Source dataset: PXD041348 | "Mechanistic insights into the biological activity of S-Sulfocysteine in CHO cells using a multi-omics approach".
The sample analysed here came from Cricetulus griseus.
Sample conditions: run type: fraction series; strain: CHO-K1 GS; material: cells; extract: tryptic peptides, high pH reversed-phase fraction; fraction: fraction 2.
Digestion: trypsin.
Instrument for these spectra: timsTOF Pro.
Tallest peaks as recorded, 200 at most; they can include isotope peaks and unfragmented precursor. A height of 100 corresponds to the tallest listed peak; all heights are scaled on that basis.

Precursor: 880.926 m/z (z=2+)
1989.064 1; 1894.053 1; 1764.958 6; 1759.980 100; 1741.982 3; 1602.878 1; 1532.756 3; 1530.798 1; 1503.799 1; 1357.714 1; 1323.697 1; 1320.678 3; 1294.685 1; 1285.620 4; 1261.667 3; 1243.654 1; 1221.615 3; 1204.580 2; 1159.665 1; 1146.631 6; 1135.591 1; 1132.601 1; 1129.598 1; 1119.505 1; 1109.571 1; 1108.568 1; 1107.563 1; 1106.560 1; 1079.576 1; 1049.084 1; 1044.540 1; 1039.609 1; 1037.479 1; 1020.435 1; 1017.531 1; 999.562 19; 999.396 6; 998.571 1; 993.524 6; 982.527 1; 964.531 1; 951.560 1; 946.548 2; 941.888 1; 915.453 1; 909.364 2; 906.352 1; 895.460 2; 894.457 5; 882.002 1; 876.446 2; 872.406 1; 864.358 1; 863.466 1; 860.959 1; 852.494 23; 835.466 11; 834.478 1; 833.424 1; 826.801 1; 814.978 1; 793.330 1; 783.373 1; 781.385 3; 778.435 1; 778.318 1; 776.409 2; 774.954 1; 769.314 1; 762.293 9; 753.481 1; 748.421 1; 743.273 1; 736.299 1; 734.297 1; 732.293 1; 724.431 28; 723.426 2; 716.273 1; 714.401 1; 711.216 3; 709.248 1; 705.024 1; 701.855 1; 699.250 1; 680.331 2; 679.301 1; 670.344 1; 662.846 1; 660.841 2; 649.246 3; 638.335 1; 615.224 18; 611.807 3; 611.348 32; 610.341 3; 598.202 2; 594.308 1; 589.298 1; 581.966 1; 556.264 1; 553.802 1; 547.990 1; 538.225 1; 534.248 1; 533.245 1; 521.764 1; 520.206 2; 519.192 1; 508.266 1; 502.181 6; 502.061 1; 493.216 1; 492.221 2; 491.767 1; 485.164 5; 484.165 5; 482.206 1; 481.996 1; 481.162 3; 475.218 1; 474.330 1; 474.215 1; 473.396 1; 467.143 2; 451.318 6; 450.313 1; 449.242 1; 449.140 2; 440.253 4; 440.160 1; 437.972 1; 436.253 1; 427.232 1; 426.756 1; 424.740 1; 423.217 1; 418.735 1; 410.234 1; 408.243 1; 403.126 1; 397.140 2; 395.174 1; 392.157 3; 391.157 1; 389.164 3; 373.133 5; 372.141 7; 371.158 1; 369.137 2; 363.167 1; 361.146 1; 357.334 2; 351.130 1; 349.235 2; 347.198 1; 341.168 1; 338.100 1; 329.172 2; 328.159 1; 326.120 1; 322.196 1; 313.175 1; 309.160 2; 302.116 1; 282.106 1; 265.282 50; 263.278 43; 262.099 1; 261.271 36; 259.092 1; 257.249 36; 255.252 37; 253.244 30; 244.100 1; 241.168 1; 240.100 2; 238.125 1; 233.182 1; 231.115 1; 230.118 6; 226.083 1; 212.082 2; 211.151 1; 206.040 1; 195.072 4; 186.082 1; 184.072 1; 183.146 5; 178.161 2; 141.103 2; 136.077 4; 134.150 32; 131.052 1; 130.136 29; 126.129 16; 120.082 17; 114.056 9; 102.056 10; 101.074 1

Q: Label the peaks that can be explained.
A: 102.056 [imm(E)], 114.056 [b1], 120.082 [imm(F)], 126.129 [tag reporter], 130.136 [tag reporter], 134.150 [tag reporter], 372.141 [b3], 373.133 [int EQD], 451.318 [y1], 491.767 [y5-NH3++], 502.181 [int EEQD], 520.206 [int EQDF], 598.202 [b5-NH3], 611.348 [y2], 615.224 [b5], 724.431 [y3], 734.297 [a6], 762.293 [b6], 834.478 [y4-H2O], 835.466 [y4-NH3], 852.494 [y4], 872.406 [prec-NH3++], 909.364 [b7], 982.527 [y5-NH3], 999.562 [y5], 1129.598 [y6-NH3], 1146.631 [y6], 1243.654 [y7-H2O], 1261.667 [y7]

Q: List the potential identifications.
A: (ac)-AEEQDFFQLC(cam)K(tmtpro)
Chance of being right: 99%
Lower-ranked matches: -

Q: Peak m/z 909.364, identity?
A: m/z 909.364 is b7: the first 7 residues (AEEQDFF), charge 1+.

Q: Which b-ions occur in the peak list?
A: b1, b3, b5, b6 and b7.